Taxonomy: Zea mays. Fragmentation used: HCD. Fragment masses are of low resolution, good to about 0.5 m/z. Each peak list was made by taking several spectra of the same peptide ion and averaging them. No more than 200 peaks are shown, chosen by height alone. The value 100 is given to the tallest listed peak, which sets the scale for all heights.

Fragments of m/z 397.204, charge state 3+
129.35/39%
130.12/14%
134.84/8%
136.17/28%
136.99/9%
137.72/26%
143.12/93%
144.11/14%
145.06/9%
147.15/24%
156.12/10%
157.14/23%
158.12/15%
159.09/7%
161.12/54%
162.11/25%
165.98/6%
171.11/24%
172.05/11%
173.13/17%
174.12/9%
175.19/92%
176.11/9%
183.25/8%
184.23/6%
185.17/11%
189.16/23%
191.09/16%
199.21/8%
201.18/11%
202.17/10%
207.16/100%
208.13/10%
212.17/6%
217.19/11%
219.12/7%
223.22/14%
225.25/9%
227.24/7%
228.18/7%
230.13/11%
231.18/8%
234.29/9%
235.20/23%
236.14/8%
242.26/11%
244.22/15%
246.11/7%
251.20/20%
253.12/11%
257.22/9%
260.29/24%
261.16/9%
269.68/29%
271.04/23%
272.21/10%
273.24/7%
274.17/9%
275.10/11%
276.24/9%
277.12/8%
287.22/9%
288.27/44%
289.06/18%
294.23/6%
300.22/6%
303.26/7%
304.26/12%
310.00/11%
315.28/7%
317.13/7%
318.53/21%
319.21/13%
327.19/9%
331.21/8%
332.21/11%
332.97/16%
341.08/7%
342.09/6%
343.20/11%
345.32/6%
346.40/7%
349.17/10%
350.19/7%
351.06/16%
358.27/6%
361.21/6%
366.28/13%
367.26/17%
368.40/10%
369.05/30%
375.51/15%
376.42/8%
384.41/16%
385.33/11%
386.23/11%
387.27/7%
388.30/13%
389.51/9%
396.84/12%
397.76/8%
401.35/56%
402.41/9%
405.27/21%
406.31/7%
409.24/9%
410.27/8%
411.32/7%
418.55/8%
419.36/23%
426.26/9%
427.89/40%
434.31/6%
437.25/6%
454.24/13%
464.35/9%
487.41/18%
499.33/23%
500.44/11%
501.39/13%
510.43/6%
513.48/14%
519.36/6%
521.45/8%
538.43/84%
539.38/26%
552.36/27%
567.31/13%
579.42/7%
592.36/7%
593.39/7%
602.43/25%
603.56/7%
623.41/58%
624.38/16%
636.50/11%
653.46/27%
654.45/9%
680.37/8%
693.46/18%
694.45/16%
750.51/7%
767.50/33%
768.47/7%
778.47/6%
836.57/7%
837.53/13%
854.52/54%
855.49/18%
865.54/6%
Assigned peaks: y1-H2O 157.14 | a2 161.12 | b2-H2O 171.11 | y1 175.19 | b2 189.16 | y2 288.27 | y3 401.35 | y3 isotope 402.41 | b4-H2O 405.27 | b4-H2O isotope 406.31 | y7^2 427.89 | y8^2 501.39 | y4 538.43 | y4 isotope 539.38 | y5 653.46 | y5 isotope 654.45 | y6 767.50 | y6 isotope 768.47 | y7 854.52 | y7 isotope 855.49
Matches:
  TSFSNDHLLR [0.99]
Theoretical neutral mass: 1188.5887 Da
Share of listed intensity explained: 27%
Bond coverage: 8 of 9
Order not fixed by the main ion series: T1-S2